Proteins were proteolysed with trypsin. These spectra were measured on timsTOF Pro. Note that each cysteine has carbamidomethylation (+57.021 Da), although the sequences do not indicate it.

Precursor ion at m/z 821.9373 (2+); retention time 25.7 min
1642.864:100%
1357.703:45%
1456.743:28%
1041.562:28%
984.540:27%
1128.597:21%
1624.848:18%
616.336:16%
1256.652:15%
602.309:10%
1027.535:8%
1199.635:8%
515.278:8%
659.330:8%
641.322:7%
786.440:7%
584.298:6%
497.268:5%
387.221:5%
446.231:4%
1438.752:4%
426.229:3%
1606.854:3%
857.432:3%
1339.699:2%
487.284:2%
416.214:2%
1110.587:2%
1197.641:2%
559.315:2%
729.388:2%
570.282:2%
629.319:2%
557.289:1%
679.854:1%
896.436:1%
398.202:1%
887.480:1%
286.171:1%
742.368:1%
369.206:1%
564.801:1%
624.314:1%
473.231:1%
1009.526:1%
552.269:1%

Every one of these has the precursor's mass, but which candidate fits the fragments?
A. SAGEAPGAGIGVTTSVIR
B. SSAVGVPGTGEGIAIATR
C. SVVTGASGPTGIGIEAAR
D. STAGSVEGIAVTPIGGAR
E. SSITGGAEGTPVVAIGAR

Option C, SVVTGASGPTGIGIEAAR. How many b and y ions does each candidate match? 0 for A, 1 for B, 20 for C, 0 for D and 2 for E.

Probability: 0.99
Matched peaks: 446.231: y4+, 559.315: y5+, 616.336: y6+, 786.440: y8+, 887.480: y9+, 984.540: y10+, 1041.562: y11+, 1128.597: y12+, 564.801: y12++, 1199.635: y13+, 1256.652: y14+, 1357.703: y15+, 286.171: b3+, 387.221: b4+, 515.278: b6+, 602.309: b7+, 659.330: b8+, 857.432: b10+, 1027.535: b12+, 1197.641: b14+, 1110.587: y12-H2O+, 1339.699: y15-H2O+, 1438.752: y16-H2O+, 369.206: b4-H2O+, 426.229: b5-H2O+, 497.268: b6-H2O+, 584.298: b7-H2O+, 641.322: b8-H2O+, 896.436: b11-H2O+, 1009.526: b12-H2O+, 487.284: a6+, 1642.864: p+